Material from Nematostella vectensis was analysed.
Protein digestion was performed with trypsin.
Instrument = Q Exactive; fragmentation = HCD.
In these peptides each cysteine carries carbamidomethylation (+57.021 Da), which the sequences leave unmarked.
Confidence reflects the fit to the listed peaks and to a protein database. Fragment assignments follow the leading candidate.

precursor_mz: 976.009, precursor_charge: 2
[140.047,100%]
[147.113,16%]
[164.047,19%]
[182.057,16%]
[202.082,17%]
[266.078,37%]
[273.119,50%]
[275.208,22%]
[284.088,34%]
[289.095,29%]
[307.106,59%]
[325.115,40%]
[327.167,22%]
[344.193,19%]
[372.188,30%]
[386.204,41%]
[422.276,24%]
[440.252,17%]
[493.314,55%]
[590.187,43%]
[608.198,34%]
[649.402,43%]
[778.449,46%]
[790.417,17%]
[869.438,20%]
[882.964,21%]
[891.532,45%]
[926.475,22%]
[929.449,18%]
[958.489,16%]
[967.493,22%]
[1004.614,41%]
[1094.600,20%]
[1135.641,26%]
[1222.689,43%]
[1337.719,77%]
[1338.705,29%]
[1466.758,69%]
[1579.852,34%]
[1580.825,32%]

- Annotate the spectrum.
  147.113  y1
202.082  internal SGG
273.119  internal SGGA
275.208  y2
344.193  a5
372.188  b5
422.276  y3
493.314  y4
649.402  y6
778.449  y7
790.417  y14 2+
882.964  y17 2+
891.532  y8
926.475  y18 2+
967.493  parent-NH3 2+
1004.614  y9
1222.689  y11
1337.719  y12
1466.758  y13
1579.852  y14

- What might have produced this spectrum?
  VSGGALEDSMLIEGVAFKK (good)

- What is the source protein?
  T-complex protein 1 subunit eta (NEMVEDRAFT_v1g238513, A7RIF0), residues 199 to 217.

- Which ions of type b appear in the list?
  b5.